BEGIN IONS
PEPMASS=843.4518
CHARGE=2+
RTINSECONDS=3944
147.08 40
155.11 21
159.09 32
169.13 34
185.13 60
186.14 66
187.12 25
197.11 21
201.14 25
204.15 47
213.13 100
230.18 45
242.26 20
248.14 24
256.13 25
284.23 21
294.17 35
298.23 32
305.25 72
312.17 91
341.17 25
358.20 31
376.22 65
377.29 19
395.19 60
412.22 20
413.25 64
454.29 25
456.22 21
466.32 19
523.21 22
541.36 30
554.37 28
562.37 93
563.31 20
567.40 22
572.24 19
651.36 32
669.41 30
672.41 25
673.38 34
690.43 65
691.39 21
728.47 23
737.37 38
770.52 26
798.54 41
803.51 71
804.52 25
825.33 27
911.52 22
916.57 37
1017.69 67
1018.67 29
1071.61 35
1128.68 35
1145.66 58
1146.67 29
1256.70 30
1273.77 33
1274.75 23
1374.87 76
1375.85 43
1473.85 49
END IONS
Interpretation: DPVTQQTLLQWATGK
Estimated confidence: near certain
Elemental formula: C75H120N20O24 | Share of listed intensity explained: 72% | Cleavages seen: 13 of 14 | Protein match: Phosphatidylinositol 4-phosphate 5-kinase (Tb07.21H15.560, Q57XR1) | Observed mass: 1684.889 Da
Fragment matches: 147.08 y1; 159.09 W immonium; 185.13 a2; 186.14 y2-18; 204.15 y2; 213.13 b2; 284.23 a3; 294.17 b3-18; 305.25 y3; 312.17 b3; 376.22 y4; 377.29 y4 M+1; 395.19 b4-18; 413.25 b4; 523.21 b5-18; 541.36 b5; 562.37 y5; 563.31 y5 M+1; 651.36 b6-18; 669.41 b6; 672.41 y6-18; 690.43 y6; 691.39 y6 M+1; 728.47 y13-18^2; 737.37 y13^2; 770.52 b7; 803.51 y7; 804.52 y7 M+1; 916.57 y8; 1017.69 y9; 1018.67 y9 M+1; 1145.66 y10; 1146.67 y10 M+1; 1256.70 y11-17; 1273.77 y11; 1274.75 y11 M+1; 1374.87 y12; 1375.85 y12 M+1; 1473.85 y13

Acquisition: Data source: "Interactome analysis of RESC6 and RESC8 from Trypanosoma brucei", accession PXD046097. The biological source of the sample is Trypanosoma brucei. Proteolysis was carried out with trypsin. Fragmentation by HCD; spectra measured on Orbitrap Fusion Lumos. The fragment scans are low resolution (about ±0.5 m/z).